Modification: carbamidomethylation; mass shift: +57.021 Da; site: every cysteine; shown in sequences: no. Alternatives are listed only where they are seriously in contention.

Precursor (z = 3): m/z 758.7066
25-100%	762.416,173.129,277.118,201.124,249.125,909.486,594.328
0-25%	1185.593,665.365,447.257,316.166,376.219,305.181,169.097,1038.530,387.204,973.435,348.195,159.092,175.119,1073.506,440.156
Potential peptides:
- TVFWNGPMGVFEFPAFAAGTK 0.99
PTMs: none
Molecular formula: C110H152N24O27S
Calculated monoisotopic mass: 2273.0979 Da
Share of listed intensity explained: 97%
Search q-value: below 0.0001
Explained peaks: imm. W 159.092, int(PA) 169.097, a(2)+ 173.129, b(2)+ 201.124, int(FE-CO) 249.125, int(FE) 277.118, y(3)+ 305.181, int(FPA) 316.166, b(3)+ 348.195, y(4)+ 376.219, int(PAFA) 387.204, y(5)+ 447.257, y(6)+ 594.328, y(7)+ 665.365, y(8)+ 762.416, y(9)+ 909.486, b(9)-NH3+ 973.435, y(10)+ 1038.530, y(11)+ 1185.593

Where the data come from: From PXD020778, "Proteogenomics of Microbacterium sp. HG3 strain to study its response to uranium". This sample is of Microbacterium sp. origin. Conditions of this sample: strain: HG3. The digest was prepared with trypsin. Recorded on Q Exactive HF.